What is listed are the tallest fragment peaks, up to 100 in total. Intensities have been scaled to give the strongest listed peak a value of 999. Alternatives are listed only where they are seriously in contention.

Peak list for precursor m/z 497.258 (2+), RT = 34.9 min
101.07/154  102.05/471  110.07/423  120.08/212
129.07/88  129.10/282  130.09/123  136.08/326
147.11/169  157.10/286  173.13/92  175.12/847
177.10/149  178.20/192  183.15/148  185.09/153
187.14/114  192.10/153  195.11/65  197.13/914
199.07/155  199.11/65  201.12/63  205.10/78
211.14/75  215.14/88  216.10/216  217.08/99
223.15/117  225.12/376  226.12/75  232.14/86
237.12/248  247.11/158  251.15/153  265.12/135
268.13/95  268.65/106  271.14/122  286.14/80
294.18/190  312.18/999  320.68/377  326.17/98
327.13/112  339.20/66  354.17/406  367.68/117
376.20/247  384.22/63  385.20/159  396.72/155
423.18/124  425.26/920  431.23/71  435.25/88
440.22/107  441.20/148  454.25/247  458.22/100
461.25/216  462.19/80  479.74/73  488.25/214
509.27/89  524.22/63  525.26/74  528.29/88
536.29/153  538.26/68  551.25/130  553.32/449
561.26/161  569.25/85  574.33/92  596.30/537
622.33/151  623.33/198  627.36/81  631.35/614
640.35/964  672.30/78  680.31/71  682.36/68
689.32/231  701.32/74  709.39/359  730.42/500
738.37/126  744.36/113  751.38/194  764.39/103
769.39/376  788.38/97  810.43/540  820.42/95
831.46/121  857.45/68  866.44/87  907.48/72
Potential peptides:
- [Gln->pyro-Glu]-QLESQLHR, probability 99%
Elemental formula: C42H68N14O14; Cleavages seen: 6 of 7; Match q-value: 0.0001
Fragment matches:
- 175.12: y(1)
- 312.18: y(2)
- 425.26: y(3)
- 553.32: y(4)
- 640.35: y(5)
- 320.68: y(5)++
- 769.39: y(6)
- 385.20: y(6)++
- 225.12: b(2)
- 354.17: b(3)
- 441.20: b(4)
- 569.25: b(5)
- 536.29: y(4)-NH3
- 268.65: y(4)-NH3++
- 623.33: y(5)-NH3
- 751.38: y(6)-H2O
- 376.20: y(6)-H2O++
- 423.18: b(4)-H2O
- 551.25: b(5)-H2O
- 197.13: a(2)
- 326.17: a(3)
- 488.25: precursor-H2O++
- 199.07: int(ES-H2O)
- 216.10: int(SQ)
- 217.08: int(ES)
- 223.15: int(LH-CO)
- 251.15: int(LH)
- 458.22: int(LESQ)
- 101.07: immonium Q
- 102.05: immonium E
- 110.07: immonium H
Apparently also in the isolation window: YTVGLGQTR, 2+, precursor 497.77. Ions: b(2) 265.12, y(4) 461.25, y(5) 574.33, y(6) 631.35, y(7) 730.42, b(8) 820.42, y(8) 831.46

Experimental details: The specimen is from Homo sapiens. Sample details: material: retinal pigment epithelium, organelle-enriched fraction; clinical group: early AMD (Minnesota Grading System stage 2). Protein cleavage by trypsin. The experiment used Orbitrap Fusion Lumos as its mass spectrometer.